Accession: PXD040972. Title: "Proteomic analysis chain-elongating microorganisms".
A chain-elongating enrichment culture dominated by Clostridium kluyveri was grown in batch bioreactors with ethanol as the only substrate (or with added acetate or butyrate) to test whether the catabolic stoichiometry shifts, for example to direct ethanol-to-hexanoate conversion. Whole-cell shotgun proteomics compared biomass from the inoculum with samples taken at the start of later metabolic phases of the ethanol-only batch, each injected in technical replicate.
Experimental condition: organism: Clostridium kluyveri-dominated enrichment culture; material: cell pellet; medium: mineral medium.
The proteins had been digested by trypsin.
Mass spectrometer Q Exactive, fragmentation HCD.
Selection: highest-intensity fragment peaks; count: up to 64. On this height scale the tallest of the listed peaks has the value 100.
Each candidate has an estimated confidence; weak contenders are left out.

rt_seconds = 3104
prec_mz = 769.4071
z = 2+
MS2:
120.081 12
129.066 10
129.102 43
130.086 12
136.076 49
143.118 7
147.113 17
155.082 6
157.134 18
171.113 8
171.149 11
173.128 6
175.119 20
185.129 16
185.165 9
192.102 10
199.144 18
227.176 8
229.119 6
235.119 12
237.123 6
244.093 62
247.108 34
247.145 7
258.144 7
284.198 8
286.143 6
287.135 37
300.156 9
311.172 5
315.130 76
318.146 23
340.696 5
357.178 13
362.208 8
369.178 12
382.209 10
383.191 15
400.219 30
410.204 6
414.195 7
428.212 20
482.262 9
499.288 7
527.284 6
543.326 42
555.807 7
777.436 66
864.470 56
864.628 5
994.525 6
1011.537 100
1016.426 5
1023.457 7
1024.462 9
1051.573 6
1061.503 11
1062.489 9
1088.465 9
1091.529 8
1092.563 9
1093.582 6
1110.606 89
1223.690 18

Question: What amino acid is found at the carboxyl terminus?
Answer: R (arginine).

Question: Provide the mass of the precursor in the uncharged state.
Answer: Evaluating 2 × (m/z − 1.00728) gives 1536.800 Da.

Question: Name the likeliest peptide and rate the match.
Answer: AGN[Deamidated]AIVFSPHPTAVR (0.98)

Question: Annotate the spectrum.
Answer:
y1: 175.119
y5: 543.326
y7: 777.436
y8: 864.470
y9: 1011.537
y10: 1110.606
y10(2+): 555.807
y11: 1223.690
b2: 129.066
b3: 244.093
b4: 315.130
b5: 428.212
b6: 527.284
y10-NH3: 1093.582
b5-H2O: 410.204
a4: 287.135
a5: 400.219
a6: 499.288
int AV-CO: 143.118
int AI-CO: 157.134
int AV: 171.113
int AI: 185.129
int PH: 235.119
int VF: 247.145
int AIV: 284.198
int N[Deamidated]AI: 300.156
int GN[Deamidated]AI: 357.178
F immonium: 120.081

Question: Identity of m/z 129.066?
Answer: You are looking at b2 at m/z 129.066, which corresponds to the first 2 residues (AG), charge 1+.